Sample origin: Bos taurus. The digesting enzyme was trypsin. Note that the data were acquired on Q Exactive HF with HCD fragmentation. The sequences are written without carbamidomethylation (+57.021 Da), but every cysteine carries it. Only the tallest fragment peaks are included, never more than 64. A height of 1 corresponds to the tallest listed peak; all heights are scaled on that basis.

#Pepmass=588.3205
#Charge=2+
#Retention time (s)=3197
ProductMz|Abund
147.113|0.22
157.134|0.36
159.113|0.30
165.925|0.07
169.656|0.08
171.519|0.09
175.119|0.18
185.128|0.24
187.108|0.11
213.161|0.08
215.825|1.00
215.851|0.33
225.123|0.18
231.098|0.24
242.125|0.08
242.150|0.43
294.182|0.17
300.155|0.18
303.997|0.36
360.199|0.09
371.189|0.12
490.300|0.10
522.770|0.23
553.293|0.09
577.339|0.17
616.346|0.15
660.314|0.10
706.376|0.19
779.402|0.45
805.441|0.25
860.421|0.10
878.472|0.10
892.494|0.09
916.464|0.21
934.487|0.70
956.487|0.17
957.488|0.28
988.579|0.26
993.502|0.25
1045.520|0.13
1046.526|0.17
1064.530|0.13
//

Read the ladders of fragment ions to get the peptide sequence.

Charge 2+ and m/z 588.3205 put the neutral mass of the precursor at 1174.626 Da.

y series (read from the C-terminus; start 19.018, water plus a proton):
y1 147.113: +128.095 = K
y2 294.182: +147.069 = F
y4 490.300: +196.118 = maybe P + V; order not shown
y5 577.339: +87.039 = S
y6 706.376: +129.037 = E
y7 805.441: +99.065 = V
y8 934.487: +129.046 = E
From the final y ion to the full peptide (MH+): 241.15 = maybe L/I + Q; order not shown

The b series is read from the N-terminus and starts from a proton (1.007):
b2 242.150: +241.143 = maybe L/I + Q; order not shown
b3 371.189: +129.039 = E

Together the steps give <gap 241.143>EVES<gap 196.118>FK, with each open stretch written as its mass.

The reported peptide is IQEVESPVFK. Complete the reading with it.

- IQ: calculated 241.143, observed 241.143
- PV: calculated 196.121, observed 196.118
Its calculated mass is 1174.623 Da, and the precursor gives 1174.626.

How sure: near certain
Annotation: 147.113 y1 | 294.182 y2 | 490.300 y4 | 577.339 y5 | 706.376 y6 | 805.441 y7 | 934.487 y8 | 242.150 b2 | 371.189 b3 | 916.464 y8-H2O | 1045.520 y9-NH3 | 522.770 y9-H2O++ | 225.123 b2-NH3
Probably co-isolated: LADVYQAELR [z=2] - 175.119 y1 | 185.128 b2 | 300.155 b3 | 616.346 y5 | 779.402 y6 | 878.472 y7 | 993.502 y8 | 1064.530 y9